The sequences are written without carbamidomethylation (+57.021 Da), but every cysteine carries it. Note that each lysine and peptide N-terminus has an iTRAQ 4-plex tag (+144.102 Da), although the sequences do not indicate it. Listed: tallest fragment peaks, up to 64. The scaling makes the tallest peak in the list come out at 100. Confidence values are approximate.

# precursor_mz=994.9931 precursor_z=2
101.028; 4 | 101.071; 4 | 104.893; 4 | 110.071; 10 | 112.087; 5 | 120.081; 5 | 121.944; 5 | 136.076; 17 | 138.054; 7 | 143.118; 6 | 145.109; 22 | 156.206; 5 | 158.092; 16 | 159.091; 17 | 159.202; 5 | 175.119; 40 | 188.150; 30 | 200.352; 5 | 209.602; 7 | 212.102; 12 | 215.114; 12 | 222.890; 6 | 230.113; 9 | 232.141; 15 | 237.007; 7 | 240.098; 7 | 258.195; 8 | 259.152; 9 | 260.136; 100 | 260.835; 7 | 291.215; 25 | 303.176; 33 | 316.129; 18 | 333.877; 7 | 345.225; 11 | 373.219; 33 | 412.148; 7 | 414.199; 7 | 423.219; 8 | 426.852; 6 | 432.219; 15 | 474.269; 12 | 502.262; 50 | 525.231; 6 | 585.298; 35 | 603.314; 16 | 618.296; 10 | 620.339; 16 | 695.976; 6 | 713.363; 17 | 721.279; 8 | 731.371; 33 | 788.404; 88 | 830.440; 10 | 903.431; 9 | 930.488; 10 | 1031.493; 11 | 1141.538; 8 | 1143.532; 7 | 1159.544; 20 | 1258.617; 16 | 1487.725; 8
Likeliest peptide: DIETQVQQDGLWEAGR
Confidence: 99%
Modified residues: only the fixed ones | Error: -0.2 ppm | Matched intensity: 74% | Cleavages seen: 15 of 15 | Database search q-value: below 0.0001 | From protein: GDH/6PGL endoplasmic bifunctional protein (H6pd, Q8CFX1) | Protein's organism: Mus musculus | Precursor neutral mass: 1987.972 Da | Order taken from the database: none
Labelled peaks: Imm-Q (101.071), Imm-R-NH3 (112.087), cleaved tag (145.109), y1-NH3 (158.092), Imm-W (159.091), y1 (175.119), TQ-H2O internal (212.102), y2-NH3 (215.114), TQ internal (230.113), y2 (232.141), b1 (260.136), y3 (303.176), WE internal (316.129), a2 (345.225), b2 (373.219), QDGL internal (414.199), y4 (432.219), a3 (474.269), b3 (502.262), b4-H2O (585.298), b4 (603.314), y5 (618.296), b5-H2O (713.363), b5 (731.371), y7 (788.404), b6 (830.440), y8 (903.431), y9 (1031.493), y10-H2O (1141.538), y10 (1159.544), b10 (1258.617), y13 (1487.725)

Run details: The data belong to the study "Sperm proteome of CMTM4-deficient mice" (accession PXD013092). This one is from Mus musculus. The sample: material: sperm; itraq mix: Cmtm4 knockout and wild type. The enzyme used for digestion was trypsin. The instrument used was Q Exactive.